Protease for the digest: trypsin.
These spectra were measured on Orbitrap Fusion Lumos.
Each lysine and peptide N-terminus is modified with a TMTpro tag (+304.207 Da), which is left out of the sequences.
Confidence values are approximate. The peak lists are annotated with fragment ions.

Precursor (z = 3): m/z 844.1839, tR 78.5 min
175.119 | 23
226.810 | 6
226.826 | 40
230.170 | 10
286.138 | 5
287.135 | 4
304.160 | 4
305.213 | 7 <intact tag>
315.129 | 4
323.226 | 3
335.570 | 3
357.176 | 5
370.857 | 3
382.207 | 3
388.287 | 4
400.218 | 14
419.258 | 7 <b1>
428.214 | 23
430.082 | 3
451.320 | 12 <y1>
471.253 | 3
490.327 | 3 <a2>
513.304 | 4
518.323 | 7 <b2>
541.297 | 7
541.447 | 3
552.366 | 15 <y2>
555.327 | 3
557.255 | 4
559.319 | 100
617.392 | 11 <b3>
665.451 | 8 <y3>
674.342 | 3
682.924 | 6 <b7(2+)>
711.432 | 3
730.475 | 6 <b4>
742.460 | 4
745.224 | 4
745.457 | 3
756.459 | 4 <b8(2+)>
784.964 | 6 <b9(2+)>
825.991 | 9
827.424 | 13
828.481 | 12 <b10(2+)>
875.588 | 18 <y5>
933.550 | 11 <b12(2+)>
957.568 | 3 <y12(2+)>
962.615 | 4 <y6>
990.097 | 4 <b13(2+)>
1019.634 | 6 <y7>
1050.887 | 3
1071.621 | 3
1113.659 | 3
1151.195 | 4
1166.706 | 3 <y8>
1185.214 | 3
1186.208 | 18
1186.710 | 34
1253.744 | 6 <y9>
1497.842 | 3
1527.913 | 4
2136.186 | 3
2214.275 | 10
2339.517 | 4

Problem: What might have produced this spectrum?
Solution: NVVIDKSFGSPLITK 0.99

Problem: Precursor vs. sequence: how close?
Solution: The computed m/z is 844.1857; the error is therefore -2.1 ppm.

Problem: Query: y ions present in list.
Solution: y1, y2, y3, y5, y6, y7, y8, y9 and y12.

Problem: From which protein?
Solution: Chaperonin GroEL (groEL, Q6MRI1), residues 36 to 50.